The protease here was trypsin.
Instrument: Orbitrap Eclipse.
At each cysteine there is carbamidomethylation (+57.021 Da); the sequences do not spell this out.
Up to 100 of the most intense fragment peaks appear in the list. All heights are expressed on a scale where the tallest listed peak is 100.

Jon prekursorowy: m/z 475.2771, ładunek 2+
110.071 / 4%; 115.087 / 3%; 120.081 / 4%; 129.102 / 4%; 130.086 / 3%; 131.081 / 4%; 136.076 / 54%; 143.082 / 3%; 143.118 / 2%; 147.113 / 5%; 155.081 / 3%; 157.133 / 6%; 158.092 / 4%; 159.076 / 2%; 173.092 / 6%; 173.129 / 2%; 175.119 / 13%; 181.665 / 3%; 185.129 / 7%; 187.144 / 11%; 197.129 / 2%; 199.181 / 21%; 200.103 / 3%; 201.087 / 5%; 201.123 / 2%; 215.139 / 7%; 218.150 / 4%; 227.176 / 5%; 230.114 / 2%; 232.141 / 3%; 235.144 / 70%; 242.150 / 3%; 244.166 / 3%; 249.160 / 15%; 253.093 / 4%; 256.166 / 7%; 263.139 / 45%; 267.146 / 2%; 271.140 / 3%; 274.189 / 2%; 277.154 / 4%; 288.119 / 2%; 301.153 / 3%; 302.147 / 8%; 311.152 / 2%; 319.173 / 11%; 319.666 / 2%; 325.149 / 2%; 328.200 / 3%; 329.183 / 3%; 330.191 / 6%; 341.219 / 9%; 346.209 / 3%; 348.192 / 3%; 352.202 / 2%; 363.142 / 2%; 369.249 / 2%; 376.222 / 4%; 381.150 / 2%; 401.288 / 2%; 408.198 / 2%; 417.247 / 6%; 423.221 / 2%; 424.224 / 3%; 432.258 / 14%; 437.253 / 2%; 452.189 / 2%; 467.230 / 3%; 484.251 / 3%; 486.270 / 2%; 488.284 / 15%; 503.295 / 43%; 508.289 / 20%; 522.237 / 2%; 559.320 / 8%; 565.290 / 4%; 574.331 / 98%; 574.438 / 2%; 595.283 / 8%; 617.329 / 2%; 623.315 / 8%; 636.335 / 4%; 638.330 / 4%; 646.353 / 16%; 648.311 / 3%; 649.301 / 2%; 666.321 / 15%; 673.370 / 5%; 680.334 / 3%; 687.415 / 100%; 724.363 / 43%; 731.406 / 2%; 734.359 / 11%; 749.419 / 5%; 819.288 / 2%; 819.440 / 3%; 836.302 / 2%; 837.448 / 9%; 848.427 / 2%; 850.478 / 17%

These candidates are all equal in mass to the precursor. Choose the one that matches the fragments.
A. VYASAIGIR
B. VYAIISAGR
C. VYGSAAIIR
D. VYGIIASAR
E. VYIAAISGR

Candidate E. Matched b and y ions by option: 4 for A, 6 for B, 5 for C, 4 for D and 10 for E.

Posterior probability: 0.99
Fragment ions:
115.087  internal AA-CO
136.076  immonium Y
143.082  internal AA
157.133  internal IA-CO
158.092  y1-NH3
173.129  internal IS-CO
175.119  y1
185.129  internal IA
201.123  internal IS
232.141  y2
235.144  a2
249.160  internal YI-CO
256.166  internal IAA
263.139  b2
277.154  internal YI
302.147  y3-NH3
319.173  y3
329.183  internal AISG
348.192  internal YIA
369.249  internal IAAI
376.222  b3
432.258  y4
486.270  y5-NH3
503.295  y5
574.331  y6
687.415  y7
850.478  y8
Apparently also in the isolation window: TLHDQALSAAAQAK (3+), giving y1 147.113, b2 215.139, y2 218.150, y3 346.209, y4 417.247, y5 488.284, y6 559.320, b5 595.283, y7 646.353, b6 666.321